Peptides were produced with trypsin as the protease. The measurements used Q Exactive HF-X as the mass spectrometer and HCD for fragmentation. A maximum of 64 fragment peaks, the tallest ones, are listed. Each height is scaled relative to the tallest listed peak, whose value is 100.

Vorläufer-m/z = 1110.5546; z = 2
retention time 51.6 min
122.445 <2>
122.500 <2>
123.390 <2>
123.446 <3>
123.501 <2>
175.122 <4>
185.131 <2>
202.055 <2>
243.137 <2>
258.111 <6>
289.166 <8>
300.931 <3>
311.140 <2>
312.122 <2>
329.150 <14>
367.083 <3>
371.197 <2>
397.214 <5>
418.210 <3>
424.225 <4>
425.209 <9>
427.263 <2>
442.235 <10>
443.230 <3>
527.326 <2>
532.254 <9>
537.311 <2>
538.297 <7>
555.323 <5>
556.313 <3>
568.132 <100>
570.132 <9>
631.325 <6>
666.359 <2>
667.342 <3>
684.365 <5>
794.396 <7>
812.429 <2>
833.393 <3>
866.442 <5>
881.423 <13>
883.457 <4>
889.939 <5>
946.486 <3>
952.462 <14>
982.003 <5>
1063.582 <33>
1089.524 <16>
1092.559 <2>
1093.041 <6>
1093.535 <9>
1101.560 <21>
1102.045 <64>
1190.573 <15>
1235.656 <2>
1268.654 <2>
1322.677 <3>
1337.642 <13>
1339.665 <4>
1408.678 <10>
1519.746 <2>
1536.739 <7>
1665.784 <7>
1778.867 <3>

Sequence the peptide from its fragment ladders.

Since the precursor at m/z 1110.5546 has charge 2+, its neutral mass is 2219.095 Da.

y ladder, read from the C-terminal end, beginning with water plus a proton (19.018):
y1 175.122: +156.104 = R
y2 289.166: +114.044 = N
y3 418.210: +129.044 = E
y4 532.254: +114.044 = N
y5 631.325: +99.071 = V
y6 794.396: +163.071 = Y
y7 881.423: +87.027 = S
y8 952.462: +71.039 = A
y9 1089.524: +137.062 = H
y10 1190.573: +101.049 = T
y11 1337.642: +147.069 = F
y12 1408.678: +71.036 = A
y13 1536.739: +128.061 = Q
y14 1665.784: +129.045 = E
y15 1778.867: +113.083 = L/I
From the end of the y ladder to the whole peptide (MH+): 441.23 = residues not identified by this step

b-ion ladder, read starting at the N-terminus, from a single proton (1.007):
b2 258.111: +257.104 = a gap that could be A + W, or E + Q
b3 329.150: +71.039 = A
b4 442.235: +113.085 = L/I
b5 555.323: +113.088 = L/I
b6 684.365: +129.042 = E
b7 812.429: +128.064 = Q
b8 883.457: +71.028 = A

From these steps alone: [257.104]ALLEQAFTHASYVNENR. Mass does not tell L from I, so L stands for either.

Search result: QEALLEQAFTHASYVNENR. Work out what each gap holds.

257.104 = QE (calculated 257.101)
Peptide mass: 2219.061 Da (calculated).

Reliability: very strong, 99%
Assigned peaks: y1 at 175.122; internal AL at 185.131; internal LE at 243.137; b2 at 258.111; y2 at 289.166; b3-H2O at 311.140; b3-NH3 at 312.122; b3 at 329.150; internal LEQ at 371.197; y3 at 418.210; b4-H2O at 424.225; b4-NH3 at 425.209; internal EALL at 427.263; b4 at 442.235; a5 at 527.326; y4 at 532.254; b5-H2O at 537.311; b5-NH3 at 538.297; b5 at 555.323; y5 at 631.325; b6-H2O at 666.359; b6-NH3 at 667.342; b6 at 684.365; y6 at 794.396; b7 at 812.429; y14²⁺ at 833.393; b8-NH3 at 866.442; y7 at 881.423; b8 at 883.457; y15²⁺ at 889.939; y16²⁺ at 946.486; y8 at 952.462; y17²⁺ at 982.003; y9 at 1089.524; precursor-NH3²⁺ at 1102.045; y10 at 1190.573; b11 at 1268.654; y11 at 1337.642; y12 at 1408.678; y13 at 1536.739; y14 at 1665.784; y15 at 1778.867